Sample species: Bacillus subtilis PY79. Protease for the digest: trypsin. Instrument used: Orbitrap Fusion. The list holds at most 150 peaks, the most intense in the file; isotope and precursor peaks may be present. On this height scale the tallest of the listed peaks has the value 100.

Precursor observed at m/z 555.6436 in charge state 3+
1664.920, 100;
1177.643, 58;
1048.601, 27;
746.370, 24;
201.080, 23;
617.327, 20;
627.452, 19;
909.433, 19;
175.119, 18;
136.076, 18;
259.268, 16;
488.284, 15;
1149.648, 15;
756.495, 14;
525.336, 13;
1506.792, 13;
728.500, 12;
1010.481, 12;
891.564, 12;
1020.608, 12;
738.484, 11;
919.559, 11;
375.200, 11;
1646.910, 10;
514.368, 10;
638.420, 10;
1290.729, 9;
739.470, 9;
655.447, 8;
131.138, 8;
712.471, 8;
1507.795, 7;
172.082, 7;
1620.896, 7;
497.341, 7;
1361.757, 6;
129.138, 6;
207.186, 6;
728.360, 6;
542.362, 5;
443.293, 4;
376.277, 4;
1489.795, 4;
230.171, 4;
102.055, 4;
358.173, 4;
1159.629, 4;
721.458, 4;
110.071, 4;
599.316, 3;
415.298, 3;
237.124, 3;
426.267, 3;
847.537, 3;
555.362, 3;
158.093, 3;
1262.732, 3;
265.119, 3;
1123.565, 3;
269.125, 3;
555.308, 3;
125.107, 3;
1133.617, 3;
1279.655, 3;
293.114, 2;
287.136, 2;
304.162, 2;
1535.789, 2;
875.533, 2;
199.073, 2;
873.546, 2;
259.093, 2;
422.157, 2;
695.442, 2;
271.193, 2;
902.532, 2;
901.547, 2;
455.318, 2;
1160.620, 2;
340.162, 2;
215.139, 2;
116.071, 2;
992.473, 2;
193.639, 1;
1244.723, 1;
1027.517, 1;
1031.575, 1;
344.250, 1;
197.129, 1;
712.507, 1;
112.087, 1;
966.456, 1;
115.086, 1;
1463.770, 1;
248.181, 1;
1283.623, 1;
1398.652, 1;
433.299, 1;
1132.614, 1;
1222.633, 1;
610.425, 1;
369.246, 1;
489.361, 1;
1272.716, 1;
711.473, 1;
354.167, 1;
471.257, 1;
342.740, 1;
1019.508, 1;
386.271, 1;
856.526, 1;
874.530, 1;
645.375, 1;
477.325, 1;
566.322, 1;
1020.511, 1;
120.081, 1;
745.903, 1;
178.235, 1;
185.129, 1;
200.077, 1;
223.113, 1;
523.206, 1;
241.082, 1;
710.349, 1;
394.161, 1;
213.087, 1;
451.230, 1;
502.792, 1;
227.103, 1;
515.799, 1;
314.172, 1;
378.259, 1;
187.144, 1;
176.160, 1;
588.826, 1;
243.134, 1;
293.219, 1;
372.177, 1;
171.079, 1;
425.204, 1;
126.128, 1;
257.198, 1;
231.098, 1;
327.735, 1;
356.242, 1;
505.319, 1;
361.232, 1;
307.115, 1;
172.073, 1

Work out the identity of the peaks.
imm E: 102.055
imm R-NH3: 112.087
reporter: 126.128
reporter: 129.138
reporter: 131.138
imm Y: 136.076
y1-NH3: 158.093
y1: 175.119
internal IA: 185.129
internal LT-CO: 187.144
b1^2: 193.639
internal LT-H2O: 197.129
internal LT: 215.139
cleaved tag: 230.171
internal EE-CO: 231.098
internal TY-CO: 237.124
internal EE-H2O: 241.082
internal EI: 243.134
internal EE: 259.093
internal TY: 265.119
y2-NH3: 287.136
internal YE: 293.114
y2: 304.162
internal EIA: 314.172
internal EEI-H2O: 354.167
y3-NH3: 358.173
internal EEI: 372.177
y3: 375.200
b1: 386.271
internal TYE: 394.161
a2: 415.298
internal YEE: 422.157
b2-NH3: 426.267
b2: 443.293
y4-NH3: 471.257
y4: 488.284
a3: 514.368
b7-H2O^2: 515.799
internal TYEE: 523.206
b3-NH3: 525.336
b3: 542.362
y5-H2O: 599.316
y5: 617.327
a4: 627.452
b4-NH3: 638.420
b4: 655.447
y6-H2O: 728.360
a5: 728.500
b5-H2O: 738.484
b5-NH3: 739.470
b11^2: 745.903
y6: 746.370
b5: 756.495
a6: 891.564
b6-H2O: 901.547
b6-NH3: 902.532
y7: 909.433
b6: 919.559
y8-H2O: 992.473
y8: 1010.481
a7: 1020.608
b7-NH3: 1031.575
b7: 1048.601
y9: 1123.565
a8: 1149.648
b8-H2O: 1159.629
b8: 1177.643
y10: 1222.633
a9: 1262.732
b9-H2O: 1272.716
y11: 1279.655
b9: 1290.729
b10: 1361.757
precursor: 1664.920

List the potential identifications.
[+229.1629]-RGVLTYEEIAER, confident

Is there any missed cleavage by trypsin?
1 missed: after R1.